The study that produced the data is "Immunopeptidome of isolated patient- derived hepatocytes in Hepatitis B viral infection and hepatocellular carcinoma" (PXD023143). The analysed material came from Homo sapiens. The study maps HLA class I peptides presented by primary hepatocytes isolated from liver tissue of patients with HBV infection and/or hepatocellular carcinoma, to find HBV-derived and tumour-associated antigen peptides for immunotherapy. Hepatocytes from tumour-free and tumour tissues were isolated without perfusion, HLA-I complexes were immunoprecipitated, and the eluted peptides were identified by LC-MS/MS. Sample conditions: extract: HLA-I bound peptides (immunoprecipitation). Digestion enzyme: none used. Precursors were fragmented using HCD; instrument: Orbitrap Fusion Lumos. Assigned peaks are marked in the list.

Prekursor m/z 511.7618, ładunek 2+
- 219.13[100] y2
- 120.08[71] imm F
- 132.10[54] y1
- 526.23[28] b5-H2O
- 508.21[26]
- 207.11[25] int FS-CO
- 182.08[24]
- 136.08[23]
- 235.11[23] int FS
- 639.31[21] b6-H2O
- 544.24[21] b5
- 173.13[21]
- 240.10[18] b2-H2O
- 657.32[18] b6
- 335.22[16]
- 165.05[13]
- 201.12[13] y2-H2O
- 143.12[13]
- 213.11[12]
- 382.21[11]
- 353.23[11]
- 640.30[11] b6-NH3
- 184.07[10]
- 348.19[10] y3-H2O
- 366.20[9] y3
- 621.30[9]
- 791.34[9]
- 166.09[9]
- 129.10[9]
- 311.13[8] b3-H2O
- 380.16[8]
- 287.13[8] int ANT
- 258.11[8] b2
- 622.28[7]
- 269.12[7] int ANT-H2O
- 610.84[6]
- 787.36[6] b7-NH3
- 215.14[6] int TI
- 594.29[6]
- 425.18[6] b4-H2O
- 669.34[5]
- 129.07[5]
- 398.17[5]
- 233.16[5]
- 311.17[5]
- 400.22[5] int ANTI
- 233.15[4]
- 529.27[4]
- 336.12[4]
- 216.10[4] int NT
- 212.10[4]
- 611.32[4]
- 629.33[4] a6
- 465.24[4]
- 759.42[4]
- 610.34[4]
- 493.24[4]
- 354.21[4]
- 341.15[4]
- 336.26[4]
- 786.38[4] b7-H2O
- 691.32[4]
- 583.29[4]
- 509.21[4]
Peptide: EQANTIFSL
Estimated probability: 99%
Chemical formula: C45H71N11O16 | Monoisotopic mass: 1021.5080 Da | Explained intensity: 60% | Bond coverage: 5 of 8 | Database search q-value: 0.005 | From protein: Caspase recruitment domain-containing protein 9 (CARD9, Q9H257) | Protein positions: 296-304 | Organism: Homo sapiens | Observed mass: 1021.509 Da | Order not shown by the fragments: E1-Q2, A3-T5